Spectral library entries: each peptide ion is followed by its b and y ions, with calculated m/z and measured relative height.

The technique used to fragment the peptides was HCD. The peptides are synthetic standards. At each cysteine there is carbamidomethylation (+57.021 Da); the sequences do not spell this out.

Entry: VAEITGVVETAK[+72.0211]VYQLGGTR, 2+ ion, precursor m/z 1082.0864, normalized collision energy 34
171.113 47 b2
175.119 36 y1
300.155 46 b3
333.188 6 y3
390.210 26 y4
413.239 5 b4
503.294 14 y5
571.309 20 b6
631.352 10 y6
670.377 15 b7
794.416 43 y7
893.484 35 y8
1093.600 37 y9
1164.637 34 y10
1265.685 62 y11
1394.727 70 y12
1493.796 100 y13
1592.864 13 y14
1649.886 48 y15
1750.933 31 y16

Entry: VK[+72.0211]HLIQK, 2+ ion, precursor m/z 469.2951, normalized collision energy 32
147.113 100 y1
275.171 12 y2
300.192 28 b2
319.703 10 y5++
388.255 8 y3
419.761 18 y6++
437.251 25 b3
501.340 11 y4
550.335 17 b4
638.398 66 y5
663.419 20 b5
791.477 4 b6
838.515 5 y6

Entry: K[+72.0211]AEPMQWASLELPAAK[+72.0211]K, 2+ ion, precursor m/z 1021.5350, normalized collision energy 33
147.113 14 y1
272.160 46 b2
347.229 59 y2
401.203 65 b3
418.266 17 y3
489.303 5 y4
586.356 100 y5
629.296 3 b5
699.440 24 y6
757.355 4 b6
828.483 14 y7
941.567 10 y8
943.434 16 b7
1028.599 26 y9
1099.636 28 y10
1285.715 24 y11
1413.774 6 y12
1641.867 16 y14

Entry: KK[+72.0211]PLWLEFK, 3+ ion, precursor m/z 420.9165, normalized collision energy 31
147.113 56 y1
213.639 1 b3++
268.658 9 y4++
294.181 100 y2
329.218 31 b2
361.697 2 y5++
363.221 39 b5++
419.763 28 b6++
423.224 24 y3
426.271 16 b3
536.308 100 y4
539.355 33 b4
722.387 21 y5
725.434 9 b5

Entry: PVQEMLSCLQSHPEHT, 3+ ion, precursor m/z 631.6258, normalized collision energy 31
120.066 11 y1
129.066 4 y2++
197.128 100 b2
257.124 52 y2
310.643 5 y5++
325.187 46 b3
354.159 4 y6++
386.167 6 y3
418.188 5 y7++
454.230 43 b4
474.730 2 y8++
483.220 87 y4
554.746 14 y9++
585.270 21 b5
598.262 40 y10++
620.279 22 y5
654.804 22 y11++
698.354 21 b6
705.829 1 b12++
707.311 41 y6
720.324 10 y12++
754.355 1 b13++
784.845 12 y13++
818.877 3 b14++
835.369 21 y7
848.875 13 y14++
898.409 3 y15++
945.417 6 b8
948.453 26 y8
1058.501 5 b9
1108.484 19 y9
1186.559 1 b10
1195.516 33 y10
1273.592 1 b11
1308.600 12 y11
1439.641 4 y12
1568.683 2 y13